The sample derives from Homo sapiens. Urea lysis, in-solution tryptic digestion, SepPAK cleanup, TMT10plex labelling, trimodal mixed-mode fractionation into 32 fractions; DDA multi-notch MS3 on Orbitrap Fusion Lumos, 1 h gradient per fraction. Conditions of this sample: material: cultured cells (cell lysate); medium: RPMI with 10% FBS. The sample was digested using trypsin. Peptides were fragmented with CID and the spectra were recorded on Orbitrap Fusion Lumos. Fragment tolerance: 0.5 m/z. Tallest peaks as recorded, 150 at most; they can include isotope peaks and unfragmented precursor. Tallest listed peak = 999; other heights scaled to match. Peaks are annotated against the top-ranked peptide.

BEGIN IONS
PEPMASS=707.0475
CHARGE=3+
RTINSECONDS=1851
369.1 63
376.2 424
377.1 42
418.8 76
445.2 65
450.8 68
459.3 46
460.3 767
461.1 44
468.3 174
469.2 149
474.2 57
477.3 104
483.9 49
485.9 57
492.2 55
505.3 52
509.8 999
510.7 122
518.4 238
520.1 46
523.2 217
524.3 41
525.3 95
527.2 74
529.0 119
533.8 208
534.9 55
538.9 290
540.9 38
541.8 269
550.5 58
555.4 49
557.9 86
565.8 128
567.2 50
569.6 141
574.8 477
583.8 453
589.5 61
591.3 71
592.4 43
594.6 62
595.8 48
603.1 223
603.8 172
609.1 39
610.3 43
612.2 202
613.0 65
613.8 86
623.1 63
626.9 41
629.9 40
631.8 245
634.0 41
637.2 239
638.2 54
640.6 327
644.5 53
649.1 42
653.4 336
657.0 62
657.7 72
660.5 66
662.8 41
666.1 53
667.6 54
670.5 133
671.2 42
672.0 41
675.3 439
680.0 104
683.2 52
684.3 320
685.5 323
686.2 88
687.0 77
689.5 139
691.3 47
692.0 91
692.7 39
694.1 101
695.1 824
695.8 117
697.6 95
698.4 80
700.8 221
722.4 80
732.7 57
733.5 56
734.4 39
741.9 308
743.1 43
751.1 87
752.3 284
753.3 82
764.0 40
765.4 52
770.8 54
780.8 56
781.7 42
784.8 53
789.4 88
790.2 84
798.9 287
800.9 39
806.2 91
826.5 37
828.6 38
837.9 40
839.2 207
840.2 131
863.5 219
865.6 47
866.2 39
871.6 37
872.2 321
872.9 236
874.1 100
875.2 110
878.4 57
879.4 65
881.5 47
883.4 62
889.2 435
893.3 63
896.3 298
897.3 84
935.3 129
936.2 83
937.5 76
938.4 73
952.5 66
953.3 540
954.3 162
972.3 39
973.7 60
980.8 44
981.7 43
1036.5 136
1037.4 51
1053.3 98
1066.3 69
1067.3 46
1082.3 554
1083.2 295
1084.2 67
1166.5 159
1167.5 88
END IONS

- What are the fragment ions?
  y1 +K[TMT6plex] = 376.2, y2 +F = 523.2, y3 +N = 637.2, y4 +D = 752.3, y6 +GS = 896.3, y7 +G = 953.3, y7++ = 477.3, y8++ +L = 533.8, y9++ +C[Carbamidomethyl] = 613.8, b2 +SK[TMT6plex] = 445.2, b6 = 893.3, b7 +C[Carbamidomethyl] = 1053.3, b8 +L = 1166.5, b8++ = 583.8, b9++ +G = 612.2, b10++ +G = 640.6, b11++ +S = 684.3, b12++ +D = 741.9, b13++ +N = 798.9, b14++ +F = 872.2, b8-H2O++ = 574.8, b11-H2O++ = 675.3, b14-H2O++ = 863.5, y1 iso1 = 377.1, y2 iso1 = 524.3, y3 iso1 = 638.2, y4 iso1 = 753.3, y6 iso1 = 897.3, y7 iso1 = 954.3, b8 iso1 = 1167.5

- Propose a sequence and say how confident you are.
  SK[TMT6plex]LTFSC[Carbamidomethyl]LGGSDNFK[TMT6plex] (99%)

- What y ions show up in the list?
  y1, y2, y3, y4, y6, y7, y8 and y9.